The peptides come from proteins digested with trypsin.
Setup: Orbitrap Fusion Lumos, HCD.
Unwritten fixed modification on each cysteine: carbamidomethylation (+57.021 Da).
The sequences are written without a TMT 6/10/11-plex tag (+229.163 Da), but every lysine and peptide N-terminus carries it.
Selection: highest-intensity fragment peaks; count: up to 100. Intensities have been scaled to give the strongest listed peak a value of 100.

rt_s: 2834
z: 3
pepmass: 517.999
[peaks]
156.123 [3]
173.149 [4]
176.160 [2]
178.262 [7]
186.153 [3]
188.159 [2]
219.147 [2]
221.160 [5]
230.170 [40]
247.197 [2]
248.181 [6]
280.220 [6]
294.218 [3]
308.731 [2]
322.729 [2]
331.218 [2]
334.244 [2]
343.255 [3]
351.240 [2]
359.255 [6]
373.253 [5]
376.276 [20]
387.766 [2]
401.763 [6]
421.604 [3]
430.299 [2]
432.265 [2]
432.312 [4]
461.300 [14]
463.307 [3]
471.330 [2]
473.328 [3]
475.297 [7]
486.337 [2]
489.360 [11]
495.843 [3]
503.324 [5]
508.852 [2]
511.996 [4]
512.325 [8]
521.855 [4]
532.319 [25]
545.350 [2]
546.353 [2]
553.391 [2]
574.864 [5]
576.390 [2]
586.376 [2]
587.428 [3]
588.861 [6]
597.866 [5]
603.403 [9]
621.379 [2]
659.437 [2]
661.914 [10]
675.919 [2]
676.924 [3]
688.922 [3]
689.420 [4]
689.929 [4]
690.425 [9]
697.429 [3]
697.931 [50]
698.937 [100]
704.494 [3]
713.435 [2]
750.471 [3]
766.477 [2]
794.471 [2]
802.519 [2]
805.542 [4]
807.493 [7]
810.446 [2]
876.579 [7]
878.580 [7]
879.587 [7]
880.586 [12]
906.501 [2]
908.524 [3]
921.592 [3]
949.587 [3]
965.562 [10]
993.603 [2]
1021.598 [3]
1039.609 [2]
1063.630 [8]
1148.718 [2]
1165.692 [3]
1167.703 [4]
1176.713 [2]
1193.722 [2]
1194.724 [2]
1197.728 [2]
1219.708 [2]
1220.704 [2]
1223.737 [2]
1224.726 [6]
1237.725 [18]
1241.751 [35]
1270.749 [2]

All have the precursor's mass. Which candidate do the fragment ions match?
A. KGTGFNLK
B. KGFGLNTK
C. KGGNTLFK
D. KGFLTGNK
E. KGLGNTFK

A, which is KGTGFNLK. The b and y ions that match come to 18 for A, 8 for B, 9 for C, 9 for D and 8 for E.

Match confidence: almost certain, 99%
Peaks accounted for: 230.17 = tag ion, 294.22 = b(1)++, 322.73 = b(2)++, 373.25 = b(3)++, 376.28 = y(1)+, 401.76 = b(4)++, 475.30 = b(5)++, 489.36 = y(2)+, 512.00 = parent-H2O+++, 512.33 = parent-NH3+++, 532.32 = b(6)++, 586.38 = y(3)-NH3+, 587.43 = b(1)+, 588.86 = b(7)++, 603.40 = y(3)+, 750.47 = y(4)+, 802.52 = b(4)+, 807.49 = y(5)+, 921.59 = a(5)+, 949.59 = b(5)+, 965.56 = y(7)+, 1063.63 = b(6)+, 1148.72 = a(7)+, 1176.71 = b(7)+